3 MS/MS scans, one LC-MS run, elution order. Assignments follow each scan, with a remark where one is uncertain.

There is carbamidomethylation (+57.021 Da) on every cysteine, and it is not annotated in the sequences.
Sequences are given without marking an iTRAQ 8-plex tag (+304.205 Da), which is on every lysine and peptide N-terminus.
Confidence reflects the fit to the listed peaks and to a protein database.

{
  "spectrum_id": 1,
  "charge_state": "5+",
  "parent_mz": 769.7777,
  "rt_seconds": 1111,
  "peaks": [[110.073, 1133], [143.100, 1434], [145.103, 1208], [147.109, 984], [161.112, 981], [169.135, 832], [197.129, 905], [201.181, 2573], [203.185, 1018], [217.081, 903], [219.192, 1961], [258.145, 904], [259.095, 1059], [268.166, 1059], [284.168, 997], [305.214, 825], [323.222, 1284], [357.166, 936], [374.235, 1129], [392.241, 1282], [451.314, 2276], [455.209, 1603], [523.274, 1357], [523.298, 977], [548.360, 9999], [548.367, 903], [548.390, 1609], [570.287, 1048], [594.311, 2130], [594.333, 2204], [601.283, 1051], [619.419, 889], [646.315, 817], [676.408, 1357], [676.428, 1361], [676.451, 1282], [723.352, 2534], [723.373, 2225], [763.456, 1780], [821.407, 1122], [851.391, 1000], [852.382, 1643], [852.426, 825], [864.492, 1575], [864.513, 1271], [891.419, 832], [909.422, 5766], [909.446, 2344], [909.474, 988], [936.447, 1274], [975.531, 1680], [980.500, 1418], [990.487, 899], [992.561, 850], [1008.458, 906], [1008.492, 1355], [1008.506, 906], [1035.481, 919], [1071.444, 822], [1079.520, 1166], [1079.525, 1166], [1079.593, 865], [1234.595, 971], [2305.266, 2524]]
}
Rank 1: SMAEEGVASSSPVASQSSQGAN(deam)GLSEVQTSGAPK
Posterior probability: 0.65
Other contenders: SMAEEGVASSSPVASQSSQGANGLSEVQTSGAPK selected as M+1, 0.20
Deamidation and a 13C precursor both add about 1 Da.
Explained peaks (first sequence): 451.314: y(1), 548.367: y(2), 676.428: y(4), 763.456: y(5), 864.513: y(6), 992.561: y(7), 392.241: b(1), 523.274: b(2), 594.311: b(3), 723.352: b(4), 909.422: b(6), 1008.492: b(7), 1079.525: b(8), 975.531: y(7)-NH3, 852.426: y(15)-NH3++, 891.419: b(6)-H2O, 990.487: b(7)-H2O, 980.500: a(7), 258.145: internal VAS, 268.166: internal PVA, 570.287: internal PVASQS

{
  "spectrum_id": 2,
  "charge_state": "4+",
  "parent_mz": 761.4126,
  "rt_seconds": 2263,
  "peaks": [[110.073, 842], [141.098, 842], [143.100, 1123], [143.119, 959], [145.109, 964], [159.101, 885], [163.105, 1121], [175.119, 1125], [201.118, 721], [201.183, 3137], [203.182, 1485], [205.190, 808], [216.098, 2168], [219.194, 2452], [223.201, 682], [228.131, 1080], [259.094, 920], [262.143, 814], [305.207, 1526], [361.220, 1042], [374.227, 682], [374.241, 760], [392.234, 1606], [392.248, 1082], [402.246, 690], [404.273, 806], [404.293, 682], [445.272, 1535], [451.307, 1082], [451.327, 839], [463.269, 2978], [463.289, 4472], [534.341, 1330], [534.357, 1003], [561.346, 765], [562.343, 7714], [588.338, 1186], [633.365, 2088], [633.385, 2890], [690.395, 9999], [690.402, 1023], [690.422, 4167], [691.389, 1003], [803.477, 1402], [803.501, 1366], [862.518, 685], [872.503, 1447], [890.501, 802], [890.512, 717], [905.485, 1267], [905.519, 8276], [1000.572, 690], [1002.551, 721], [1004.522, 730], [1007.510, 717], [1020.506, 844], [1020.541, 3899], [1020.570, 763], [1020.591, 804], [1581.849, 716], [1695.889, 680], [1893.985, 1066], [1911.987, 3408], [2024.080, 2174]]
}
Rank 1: SAVAGLSQISENEKN(deam)GFINLVSR
Posterior probability: 0.98
Explained peaks: 175.119: y(1), 361.220: y(3), 588.338: y(5), 905.519: y(8), 1020.541: y(9), 1911.987: y(14), 392.248: b(1), 463.289: b(2), 562.343: b(3), 633.385: b(4), 690.402: b(5), 803.501: b(6), 890.512: b(7), 1002.551: y(9)-H2O, 1893.985: y(14)-H2O, 1004.522: y(15)-NH3++, 445.272: b(2)-H2O, 872.503: b(7)-H2O, 1000.572: b(8)-H2O, 534.357: a(3), 216.098: internal SQ, 228.131: internal IN

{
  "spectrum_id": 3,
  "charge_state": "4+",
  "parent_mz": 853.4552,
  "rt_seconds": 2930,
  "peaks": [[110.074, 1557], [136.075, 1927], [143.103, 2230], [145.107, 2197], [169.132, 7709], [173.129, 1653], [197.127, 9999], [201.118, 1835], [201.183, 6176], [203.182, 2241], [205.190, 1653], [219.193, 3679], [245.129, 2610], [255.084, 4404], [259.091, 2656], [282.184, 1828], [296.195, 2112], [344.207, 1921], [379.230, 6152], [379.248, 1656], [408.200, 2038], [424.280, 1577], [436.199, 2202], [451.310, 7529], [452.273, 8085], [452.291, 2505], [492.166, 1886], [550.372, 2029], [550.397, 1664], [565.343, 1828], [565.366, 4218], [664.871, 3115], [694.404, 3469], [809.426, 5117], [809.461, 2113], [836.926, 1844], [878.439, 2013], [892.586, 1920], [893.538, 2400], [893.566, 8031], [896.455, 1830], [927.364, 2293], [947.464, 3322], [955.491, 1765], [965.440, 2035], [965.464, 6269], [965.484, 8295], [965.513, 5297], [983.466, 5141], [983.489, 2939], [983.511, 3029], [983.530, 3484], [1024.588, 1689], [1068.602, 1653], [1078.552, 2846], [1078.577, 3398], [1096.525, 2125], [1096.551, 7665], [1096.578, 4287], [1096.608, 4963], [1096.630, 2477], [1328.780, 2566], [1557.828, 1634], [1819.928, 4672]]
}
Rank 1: FIEDSSIPVVTVFN(deam)NDPSNHPFVVK
Posterior probability: 0.50
Other contenders: FIEDSSIPVVTVFNN(deam)DPSNHPFVVK, 0.30; FIEDSSIPVVTVFNNDPSNHPFVVK selected as M+1, 0.10
Explained peaks (first sequence): 451.310: y(1), 550.397: y(2), 893.566: y(5), 1328.780: y(9), 664.871: y(9)++, 1557.828: y(11), 836.926: y(12)++, 1819.928: y(13), 452.273: b(1), 565.366: b(2), 694.404: b(3), 809.426: b(4), 896.455: b(5), 983.489: b(6), 1096.578: b(7), 878.439: b(5)-H2O, 965.484: b(6)-H2O, 1078.577: b(7)-H2O, 424.280: a(1), 955.491: a(6), 296.195: internal PVV, 492.166: internal FN(deam)ND, 110.074: H immonium

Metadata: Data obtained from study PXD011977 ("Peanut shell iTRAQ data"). The material is from Arachis hypogaea. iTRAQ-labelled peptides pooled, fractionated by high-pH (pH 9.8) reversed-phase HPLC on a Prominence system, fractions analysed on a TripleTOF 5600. Sample details: run type: fraction series; material: shell; extract: high-pH reversed-phase peptide fraction; itraq channels: mixed treatment conditions. Proteolysis: trypsin. The instrument was TripleTOF 5600.